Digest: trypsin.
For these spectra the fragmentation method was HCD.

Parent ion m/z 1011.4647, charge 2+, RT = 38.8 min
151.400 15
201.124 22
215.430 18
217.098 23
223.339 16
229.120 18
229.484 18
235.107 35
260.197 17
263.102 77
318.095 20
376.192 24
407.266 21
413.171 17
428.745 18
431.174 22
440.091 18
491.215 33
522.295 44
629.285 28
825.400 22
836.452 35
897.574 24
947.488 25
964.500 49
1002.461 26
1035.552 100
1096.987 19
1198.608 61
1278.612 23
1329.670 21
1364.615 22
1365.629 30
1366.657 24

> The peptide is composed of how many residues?
17 residues long.

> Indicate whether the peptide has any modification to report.
No modification to report.

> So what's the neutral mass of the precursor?
2020.915 Da, obtained as 2 × (m/z − 1.00728).

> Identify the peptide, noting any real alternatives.
* FDLDSDMYAQNSIDFLK (99%)

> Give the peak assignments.
201.12 → int. SI
229.12 → int. DL
235.11 → a2
260.20 → y2
263.10 → b2
318.10 → int. DSD
376.19 → b3
407.27 → y3
491.22 → b4
522.30 → y4
836.45 → y7
947.49 → y8-NH3
964.50 → y8
1002.46 → precursor-H2O++
1035.55 → y9
1198.61 → y10
1329.67 → y11

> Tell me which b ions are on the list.
b2, b3 and b4.